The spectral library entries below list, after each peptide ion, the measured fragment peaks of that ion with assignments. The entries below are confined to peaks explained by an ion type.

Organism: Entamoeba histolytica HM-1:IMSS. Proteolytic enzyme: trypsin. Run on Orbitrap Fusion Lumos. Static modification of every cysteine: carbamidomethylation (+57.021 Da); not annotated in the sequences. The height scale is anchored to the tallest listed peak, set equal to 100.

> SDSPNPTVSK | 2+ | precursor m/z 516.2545
129.102 23 [y1-H2O]
147.113 23 [y1]
167.081 12 [int SP-H2O]
175.071 39 [a2]
185.092 11 [int SP]
203.066 98 [b2]
212.103 24 [int PN]
234.146 25 [y2]
290.098 10 [b3]
371.709 56 [y7²⁺]
415.223 12 [y8²⁺]
531.314 100 [y5]
596.303 11 [int PNPTVS]
645.357 29 [y6]
742.410 44 [y7]
829.437 27 [y8]
ID confidence: 99%

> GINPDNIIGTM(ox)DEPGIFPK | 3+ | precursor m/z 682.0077
155.082 11 [int PG]
171.113 40 [b2]
200.140 10 [int IN-CO]
212.103 6 [int NP]
213.087 11 [int PD]
226.155 12 [y2-H2O]
228.135 13 [int IN]
230.077 7 [int DN]
244.166 65 [y2]
263.070 8 [int M(ox)D]
268.165 14 [int PGI]
285.156 18 [b3]
327.130 38 [int NPD]
329.700 16 [y6²⁺]
391.234 48 [y3]
392.113 7 [int M(ox)DE]
415.235 14 [int PGIF]
421.139 9 [int GTM(ox)D]
440.214 30 [int INPD]
441.174 14 [int NPDN]
553.299 10 [int PDNII]
561.337 10 [y5]
594.246 9 [b6-NH3]
595.281 6 [y11-H2O²⁺]
658.392 100 [y6]
707.335 22 [b7-NH3]
724.362 14 [b7]
769.424 8 [y7-H2O]
787.435 15 [y7]
902.462 34 [y8]
1049.500 10 [y9]
1143.569 18 [y11-CH4SO]
1189.556 9 [y11-H2O]
1207.569 25 [y11]
1256.649 7 [y12-CH4SO]
1320.651 10 [y12]
ID confidence: 99%

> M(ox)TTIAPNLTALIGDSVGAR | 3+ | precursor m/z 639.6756
175.118 11 [y1]
226.119 16 [int SVG-H2O]
228.134 46 [int VGA]
244.129 17 [int SVG]
249.090 13 [b2]
286.151 8 [y3-NH3]
294.145 8 [y6-NH3²⁺]
489.279 24 [y5]
516.249 9 [b5-H2O]
534.262 20 [b5]
661.326 100 [y7]
745.355 19 [b7]
774.410 55 [y8]
887.492 25 [y9]
941.475 8 [b9-H2O]
958.530 21 [y10]
1059.587 9 [y11]
ID confidence: 99%

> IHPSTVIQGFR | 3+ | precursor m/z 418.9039
158.092 22 [y1-NH3]
175.119 66 [y1]
223.156 7 [a2]
251.150 63 [b2]
268.130 16 [int PST-H2O]
286.139 10 [int PST]
322.187 8 [y2]
379.209 58 [y3]
385.208 15 [int PSTV]
489.259 12 [y4-H2O]
490.240 31 [y4-NH3]
507.267 100 [y4]
518.271 21 [b5-H2O]
536.284 18 [b5]
617.340 29 [b6-H2O]
620.351 36 [y5]
635.348 35 [b6]
ID confidence: 99%